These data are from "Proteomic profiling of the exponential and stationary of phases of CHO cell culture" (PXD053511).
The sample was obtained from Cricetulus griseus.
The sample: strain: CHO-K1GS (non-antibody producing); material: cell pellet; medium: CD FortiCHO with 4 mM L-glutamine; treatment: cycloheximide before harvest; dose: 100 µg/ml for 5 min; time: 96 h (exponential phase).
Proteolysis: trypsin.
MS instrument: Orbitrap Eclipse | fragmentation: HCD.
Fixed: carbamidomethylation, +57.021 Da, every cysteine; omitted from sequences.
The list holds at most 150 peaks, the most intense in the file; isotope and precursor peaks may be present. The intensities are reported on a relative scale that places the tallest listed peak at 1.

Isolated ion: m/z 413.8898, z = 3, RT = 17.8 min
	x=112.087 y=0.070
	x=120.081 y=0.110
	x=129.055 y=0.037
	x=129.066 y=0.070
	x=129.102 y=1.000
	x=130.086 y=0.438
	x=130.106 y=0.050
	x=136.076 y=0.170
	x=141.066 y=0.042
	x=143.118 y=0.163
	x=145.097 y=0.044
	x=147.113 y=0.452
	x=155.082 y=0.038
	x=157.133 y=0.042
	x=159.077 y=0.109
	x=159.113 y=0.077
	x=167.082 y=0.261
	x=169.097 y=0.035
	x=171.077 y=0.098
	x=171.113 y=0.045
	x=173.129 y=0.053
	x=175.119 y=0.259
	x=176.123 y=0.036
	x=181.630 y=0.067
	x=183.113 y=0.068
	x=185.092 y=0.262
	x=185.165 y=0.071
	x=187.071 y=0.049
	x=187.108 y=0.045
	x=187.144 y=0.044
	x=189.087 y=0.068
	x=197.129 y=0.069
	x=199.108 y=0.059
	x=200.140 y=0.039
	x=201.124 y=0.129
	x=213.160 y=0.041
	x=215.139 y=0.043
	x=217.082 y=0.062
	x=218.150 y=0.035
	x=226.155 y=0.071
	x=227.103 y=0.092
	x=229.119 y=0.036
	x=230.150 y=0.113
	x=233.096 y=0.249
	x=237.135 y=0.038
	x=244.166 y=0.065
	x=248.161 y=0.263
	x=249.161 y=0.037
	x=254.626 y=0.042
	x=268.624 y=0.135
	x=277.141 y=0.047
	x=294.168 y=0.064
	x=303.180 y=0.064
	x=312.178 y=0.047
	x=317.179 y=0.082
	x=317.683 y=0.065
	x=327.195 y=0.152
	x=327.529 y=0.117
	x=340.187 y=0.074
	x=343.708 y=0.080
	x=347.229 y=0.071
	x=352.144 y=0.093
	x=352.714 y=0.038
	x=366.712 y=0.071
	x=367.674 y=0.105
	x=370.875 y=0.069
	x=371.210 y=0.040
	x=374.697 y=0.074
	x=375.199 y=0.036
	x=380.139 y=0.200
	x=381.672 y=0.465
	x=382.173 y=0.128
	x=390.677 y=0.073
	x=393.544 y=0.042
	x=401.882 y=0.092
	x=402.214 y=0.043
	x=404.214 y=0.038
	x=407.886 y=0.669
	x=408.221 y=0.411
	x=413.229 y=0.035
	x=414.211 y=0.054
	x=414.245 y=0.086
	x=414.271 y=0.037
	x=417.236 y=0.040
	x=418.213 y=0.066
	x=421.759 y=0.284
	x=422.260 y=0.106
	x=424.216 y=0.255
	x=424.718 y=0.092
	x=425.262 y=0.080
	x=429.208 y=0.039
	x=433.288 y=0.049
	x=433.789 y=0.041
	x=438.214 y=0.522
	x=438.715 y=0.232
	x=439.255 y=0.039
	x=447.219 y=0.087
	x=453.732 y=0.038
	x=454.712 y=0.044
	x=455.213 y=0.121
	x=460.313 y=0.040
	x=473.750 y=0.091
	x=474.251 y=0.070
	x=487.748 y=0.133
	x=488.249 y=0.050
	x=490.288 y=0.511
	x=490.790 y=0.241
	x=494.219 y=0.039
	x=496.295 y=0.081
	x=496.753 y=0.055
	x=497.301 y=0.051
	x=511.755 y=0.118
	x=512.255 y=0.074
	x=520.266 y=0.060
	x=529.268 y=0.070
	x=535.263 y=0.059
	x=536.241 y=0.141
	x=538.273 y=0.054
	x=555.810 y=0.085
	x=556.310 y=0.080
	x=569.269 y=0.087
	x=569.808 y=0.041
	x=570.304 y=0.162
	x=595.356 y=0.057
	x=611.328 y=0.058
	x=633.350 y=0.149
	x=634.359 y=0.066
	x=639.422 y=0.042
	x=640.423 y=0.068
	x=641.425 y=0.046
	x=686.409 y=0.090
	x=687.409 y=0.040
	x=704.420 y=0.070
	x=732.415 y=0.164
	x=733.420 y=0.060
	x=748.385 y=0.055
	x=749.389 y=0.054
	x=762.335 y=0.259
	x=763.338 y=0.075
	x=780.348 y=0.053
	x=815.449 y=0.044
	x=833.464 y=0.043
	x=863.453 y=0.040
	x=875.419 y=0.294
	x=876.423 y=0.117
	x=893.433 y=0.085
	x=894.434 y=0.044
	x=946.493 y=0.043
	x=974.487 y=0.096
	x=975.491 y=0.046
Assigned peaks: y1 +K (147.113), y2 +T (248.161), y3 +V (347.229), y4 +L (460.313), y6 +PE (686.409), y6++ (343.708), y7++ +R (421.759), y8++ +H (490.288), y8+++ (327.195), y9++ +M (555.810), y9+++ (370.875), b6 (780.348), b6++ (390.677), b7 +L (893.433), b7++ (447.219), b8++ +V (496.753), y1-H2O (129.102), y1-NH3 (130.086), y2-H2O (230.150), b3-H2O (380.139), b4-H2O (536.241), b4-H2O++ (268.624), b6-H2O (762.335), b6-H2O++ (381.672), b7-H2O (875.419), b7-H2O++ (438.214), b8-H2O (974.487), b8-H2O++ (487.748), b9-H2O++ (538.273), a2 (233.096), prec-H2O+++ (407.886), internal VT-CO (173.129), internal VT-H2O (183.113), internal LV-CO (185.165), internal PE-CO (199.108), internal VT (201.124), internal LV (213.160), internal PE (227.103), internal HR (294.168), internal PEL (340.187), internal PELV (439.255), internal HRPE (520.266), imm(R-NH3) (112.087), y1-H2O iso1 (130.106), y2 iso1 (249.161), y8+++ iso1 (327.529), y9+++ iso1 (371.210), b6-H2O++ iso1 (382.173), prec-H2O+++ iso1 (408.221), y7++ iso1 (422.260), b7-H2O++ iso1 (438.715), b8-H2O++ iso1 (488.249), y8++ iso1 (490.790), y9++ iso1 (556.310), y6 iso1 (687.409), b6-H2O iso1 (763.338), b7-H2O iso1 (876.423), b7 iso1 (894.434), b8-H2O iso1 (975.491)
Rank 1: EMHRPELVTK, probability 99%
Precursor error: +2.8 ppm | Explained intensity: 60% | Bonds covered: 8 of 9 | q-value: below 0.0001 | Organism: Cricetulus griseus | Precursor neutral mass: 1238.648 Da | Stretches of unproven order: P5-E6